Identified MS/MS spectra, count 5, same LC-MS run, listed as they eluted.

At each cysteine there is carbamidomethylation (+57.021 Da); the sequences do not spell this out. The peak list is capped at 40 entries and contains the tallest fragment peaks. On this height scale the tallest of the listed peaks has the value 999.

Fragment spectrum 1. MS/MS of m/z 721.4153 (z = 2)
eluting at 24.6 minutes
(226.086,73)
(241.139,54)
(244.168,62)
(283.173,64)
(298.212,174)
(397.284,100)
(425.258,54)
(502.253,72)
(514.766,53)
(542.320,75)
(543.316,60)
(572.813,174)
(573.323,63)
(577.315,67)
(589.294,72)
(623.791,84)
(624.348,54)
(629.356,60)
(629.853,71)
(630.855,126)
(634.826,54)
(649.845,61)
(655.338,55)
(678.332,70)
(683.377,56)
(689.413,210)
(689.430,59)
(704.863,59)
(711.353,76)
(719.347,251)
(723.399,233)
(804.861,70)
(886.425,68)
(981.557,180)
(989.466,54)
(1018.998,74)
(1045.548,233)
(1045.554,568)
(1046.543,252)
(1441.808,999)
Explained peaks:
y_6: 719.35
y_9 +PTK: 1045.55
y_10²⁺ +V: 572.81
y_11²⁺ +I: 629.36
b_3 +IAI: 298.21
b_4 +V: 397.28
y_9-CH4SO: 981.56
y_9-NH3²⁺: 514.77
p-CH4SO²⁺: 689.41
y_11²⁺ isotope: 629.85
y_9 isotope: 1046.54
Proposed peptide: IAIVPTKPM(ox)ATQR
Reliability: good
Close rivals: -
Share of listed intensity explained: 33%; Bonds covered: 4 of 12; From protein: NADP-dependent malic enzyme (CCNA_03663, A0A0H3CFK2)

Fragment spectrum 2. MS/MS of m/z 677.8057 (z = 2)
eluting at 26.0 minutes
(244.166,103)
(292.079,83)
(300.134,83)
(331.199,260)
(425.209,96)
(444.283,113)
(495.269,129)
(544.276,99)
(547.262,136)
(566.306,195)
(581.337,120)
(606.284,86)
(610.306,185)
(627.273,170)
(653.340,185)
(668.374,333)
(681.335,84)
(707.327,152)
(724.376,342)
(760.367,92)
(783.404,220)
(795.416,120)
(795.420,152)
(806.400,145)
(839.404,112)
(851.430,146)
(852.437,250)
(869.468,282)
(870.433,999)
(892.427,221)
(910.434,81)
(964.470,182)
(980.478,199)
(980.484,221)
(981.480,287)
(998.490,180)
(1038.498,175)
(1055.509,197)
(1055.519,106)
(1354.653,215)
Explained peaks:
y_6: 606.28
y_7 +T: 707.33
y_8 +V: 806.40
y_10 +AS: 964.47
b_2 +MC: 292.08
Proposed peptide: MCVASVTSDATGR
Reliability: good
Close rivals: -
Share of listed intensity explained: 9%; Bonds covered: 5 of 12; From protein: TadE-related pilus assembly protein CpaK (cpaK, A0A0H3CC75)

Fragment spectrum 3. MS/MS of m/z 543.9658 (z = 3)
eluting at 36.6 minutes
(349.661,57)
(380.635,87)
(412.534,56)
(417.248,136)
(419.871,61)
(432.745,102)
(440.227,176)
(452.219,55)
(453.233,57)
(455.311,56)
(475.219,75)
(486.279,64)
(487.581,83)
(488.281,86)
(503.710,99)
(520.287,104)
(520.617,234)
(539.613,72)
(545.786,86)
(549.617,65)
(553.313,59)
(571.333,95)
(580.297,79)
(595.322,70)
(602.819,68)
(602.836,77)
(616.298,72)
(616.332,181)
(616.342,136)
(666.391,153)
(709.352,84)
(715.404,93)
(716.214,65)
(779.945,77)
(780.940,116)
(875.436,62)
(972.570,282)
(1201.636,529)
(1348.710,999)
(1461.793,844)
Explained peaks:
y_8: 972.57
y_11 +GGD: 1201.64
y_12 +F: 1348.71
y_13 +I: 1461.79
y_14³⁺ +P: 520.29
y_5-NH3: 553.31
Proposed peptide: APIFGGDFVRPGLQR
Reliability: good
Close rivals: -
Share of listed intensity explained: 47%; Bonds covered: 5 of 14; From protein: TonB-dependent outer membrane receptor (CCNA_02792, A0A0H3CBJ1)

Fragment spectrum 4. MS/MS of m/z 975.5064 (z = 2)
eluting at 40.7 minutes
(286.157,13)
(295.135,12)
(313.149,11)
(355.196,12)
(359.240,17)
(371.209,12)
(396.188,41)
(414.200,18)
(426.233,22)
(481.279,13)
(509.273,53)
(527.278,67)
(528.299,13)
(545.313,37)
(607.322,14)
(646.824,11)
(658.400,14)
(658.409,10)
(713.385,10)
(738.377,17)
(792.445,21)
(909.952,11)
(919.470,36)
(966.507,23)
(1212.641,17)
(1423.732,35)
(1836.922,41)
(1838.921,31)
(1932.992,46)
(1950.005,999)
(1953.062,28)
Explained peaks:
y_3 +ALR: 359.24
y_4 +W: 545.31
y_5 +L: 658.40
y_10: 1212.64
y_12 +PN: 1423.73
y_17: 1836.92
b_4: 355.20
b_5 +A: 426.23
b_6 +T: 527.28
b_8 +PN: 738.38
y_4-NH3: 528.30
y_17-H2O²⁺: 909.95
b_6-H2O: 509.27
p-H2O²⁺: 966.51
p: 1950.01
internal TPN: 313.15
internal ALW: 371.21
internal PGSAT: 414.20
Proposed peptide: LPGSATPNPEEQALWALR
Reliability: good
Close rivals: -
Share of listed intensity explained: 83%; Bonds covered: 8 of 17; From protein: Glycosyl hydrolase (CCNA_02102, A0A0H3C8Z0)

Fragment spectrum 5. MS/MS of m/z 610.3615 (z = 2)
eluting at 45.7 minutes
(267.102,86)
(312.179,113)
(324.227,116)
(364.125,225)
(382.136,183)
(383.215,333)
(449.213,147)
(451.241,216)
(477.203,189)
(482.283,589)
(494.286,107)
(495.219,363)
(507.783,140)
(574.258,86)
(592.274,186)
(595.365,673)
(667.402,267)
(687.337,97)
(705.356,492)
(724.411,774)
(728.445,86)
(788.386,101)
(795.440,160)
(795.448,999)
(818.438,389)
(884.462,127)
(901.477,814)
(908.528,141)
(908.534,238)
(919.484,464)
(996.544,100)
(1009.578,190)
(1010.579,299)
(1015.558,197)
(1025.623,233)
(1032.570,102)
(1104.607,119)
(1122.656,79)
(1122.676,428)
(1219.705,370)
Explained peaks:
y_2 +HR: 312.18
b_7: 724.41
b_8 +A: 795.45
b_9 +I: 908.53
y_9-H2O²⁺: 494.29
Proposed peptide: LTLDLPAAIHR
Reliability: good
Close rivals: -
Share of listed intensity explained: 20%; Bonds covered: 3 of 10; From protein: Small protein (B7Z12_15970, A0A258CY63)
Likely also present: EHDLPLLTIAELVAHR [z=3] - b_3 382.14, y_3 383.22, y_4 482.28, b_4 495.22, b_5 592.27, y_5 595.37, b_6 705.36, b_7 818.44, b_8 919.48, y_9 1009.58, b_9 1032.57, y_10 1122.66

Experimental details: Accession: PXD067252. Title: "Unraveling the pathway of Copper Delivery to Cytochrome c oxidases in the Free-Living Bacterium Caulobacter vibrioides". The sample originates from Caulobacter vibrioides NA1000. Experimental condition: strain: NA1000; material: whole cells. The proteins had been digested by trypsin. The data come from timsTOF Pro.